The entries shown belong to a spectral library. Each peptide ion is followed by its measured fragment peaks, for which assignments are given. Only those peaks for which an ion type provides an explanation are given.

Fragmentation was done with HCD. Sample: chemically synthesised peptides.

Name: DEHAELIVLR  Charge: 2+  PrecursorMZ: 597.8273
peak 110.07 I=37 imm H
peak 175.12 I=64 y1
peak 209.10 I=12 int(HA)
peak 217.08 I=17 a2
peak 245.08 I=19 b2
peak 267.11 I=21 int(EH)
peak 288.20 I=40 y2
peak 338.14 I=12 int(EHA)
peak 364.12 I=34 b3-H2O
peak 382.14 I=273 b3
peak 387.27 I=92 y3
peak 425.18 I=13 a4
peak 453.17 I=151 b4
peak 475.79 I=1000 y8^2
peak 500.36 I=103 y4
peak 531.31 I=83 y9-H2O^2
peak 540.31 I=335 y9^2
peak 582.22 I=104 b5
peak 588.83 I=292 precursor-H2O^2
peak 613.44 I=129 y5
peak 695.30 I=77 b6
peak 742.48 I=211 y6
peak 808.38 I=53 b7
peak 813.52 I=282 y7
peak 907.45 I=35 b8
peak 1020.54 I=22 b9
Estimated confidence: high

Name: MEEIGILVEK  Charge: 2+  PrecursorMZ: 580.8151
peak 104.05 I=60 imm M
peak 129.10 I=19 y1-H2O
peak 147.11 I=66 y1
peak 215.14 I=34 int(EI-CO)
peak 233.10 I=494 a2
peak 243.08 I=20 b2-H2O
peak 243.13 I=23 int(EI)
peak 258.14 I=34 y2-H2O
peak 259.09 I=50 int(EE)
peak 261.09 I=849 b2
peak 276.16 I=93 y2
peak 284.20 I=17 int(IGI)
peak 362.14 I=16 a3
peak 372.18 I=29 int(EEI)
peak 375.22 I=98 y3
peak 386.25 I=18 y7^2
peak 390.13 I=609 b3
peak 475.22 I=101 a4
peak 488.31 I=219 y4
peak 503.22 I=134 b4
peak 515.30 I=23 y9^2
peak 560.24 I=41 b5
peak 571.81 I=106 precursor-H2O^2
peak 601.39 I=72 y5
peak 645.33 I=15 a6
peak 658.41 I=850 y6
peak 673.32 I=38 b6
peak 771.50 I=447 y7
peak 786.41 I=25 b7
peak 882.53 I=63 y8-H2O
peak 885.47 I=19 b8
peak 900.54 I=1000 y8
peak 1011.57 I=35 y9-H2O
peak 1029.58 I=360 y9
Estimated confidence: high

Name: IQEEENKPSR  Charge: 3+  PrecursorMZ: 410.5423
peak 102.05 I=11 imm E
peak 225.12 I=61 b2-NH3
peak 241.08 I=34 int(EE-H2O)
peak 242.15 I=112 b2
peak 259.09 I=23 int(EE)
peak 301.17 I=52 y5^2
peak 356.69 I=43 y6-H2O^2
peak 359.20 I=386 y3
peak 365.70 I=60 y6^2
peak 404.87 I=66 precursor-NH3^3
peak 421.21 I=67 y7-H2O^2
peak 430.22 I=100 y7^2
peak 485.73 I=292 y8-H2O^2
peak 487.30 I=48 y4
peak 494.74 I=700 y8^2
peak 549.76 I=389 y9-H2O^2
peak 550.26 I=1000 y9-NH3^2
peak 558.77 I=530 y9^2
peak 601.34 I=51 y5
peak 730.38 I=44 y6
peak 859.42 I=32 y7
Estimated confidence: high